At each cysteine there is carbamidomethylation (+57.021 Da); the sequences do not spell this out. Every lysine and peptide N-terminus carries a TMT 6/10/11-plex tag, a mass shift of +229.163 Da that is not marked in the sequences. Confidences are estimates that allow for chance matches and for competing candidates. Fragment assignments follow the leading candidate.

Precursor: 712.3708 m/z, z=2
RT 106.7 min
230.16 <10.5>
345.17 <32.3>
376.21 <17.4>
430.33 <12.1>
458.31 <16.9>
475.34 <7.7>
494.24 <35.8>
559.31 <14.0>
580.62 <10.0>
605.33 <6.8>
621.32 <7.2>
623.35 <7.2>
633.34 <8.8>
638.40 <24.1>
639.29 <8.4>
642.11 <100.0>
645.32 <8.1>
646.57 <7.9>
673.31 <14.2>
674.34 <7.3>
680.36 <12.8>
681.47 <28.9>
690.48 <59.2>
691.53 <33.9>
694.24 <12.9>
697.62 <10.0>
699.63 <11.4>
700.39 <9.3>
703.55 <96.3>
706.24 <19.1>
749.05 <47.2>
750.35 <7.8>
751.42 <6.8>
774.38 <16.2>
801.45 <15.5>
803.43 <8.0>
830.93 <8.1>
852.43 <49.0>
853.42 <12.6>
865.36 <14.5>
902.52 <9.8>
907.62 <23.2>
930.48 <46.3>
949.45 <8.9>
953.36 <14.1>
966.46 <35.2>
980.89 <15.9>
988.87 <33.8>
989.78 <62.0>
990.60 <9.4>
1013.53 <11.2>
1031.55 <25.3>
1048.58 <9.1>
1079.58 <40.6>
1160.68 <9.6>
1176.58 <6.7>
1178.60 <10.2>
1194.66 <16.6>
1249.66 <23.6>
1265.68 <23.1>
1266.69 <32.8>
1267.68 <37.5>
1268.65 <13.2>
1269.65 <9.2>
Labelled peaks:
  345.17 b1+
  376.21 y3-NH3+ or y6++
  430.33 a2+
  458.31 b2+
  494.24 y4+
  559.31 b3+
  605.33 y5-H2O+
  623.35 y5+
  645.32 a4+
  673.31 b4+
  674.34 b4+ M+1
  703.55 p-H2O++
  801.45 b5+
  865.36 y7+
  902.52 a6+
  930.48 b6+
  949.45 y8-NH3+
  966.46 y8+
  1013.53 b7-H2O+
  1031.55 b7+
  1079.58 y9+
  1160.68 b8-H2O+
  1178.60 b8+
  1249.66 b9+
Assignment: DITNQETFAR - high
Mods: only the fixed ones
Elemental formula: C58[13C]4H99N16[15N]O21
Mass error: -2.5 ppm
Share of listed intensity explained: 38%
Cleavages seen: 9 of 9
Peptide ends: one end was not made by the enzyme

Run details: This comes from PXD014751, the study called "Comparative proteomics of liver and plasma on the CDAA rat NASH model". Organism(s): Rattus norvegicus. Sample conditions: strain: Han Wistar (RjHan:WI); time: 12 weeks on diet; diet: CDAA and CSAA animals mixed in one TMT plex. The peptides result from digestion with trypsin. These are CID spectra acquired on Orbitrap Fusion Lumos. MS2 resolution: low (0.5 m/z tolerance).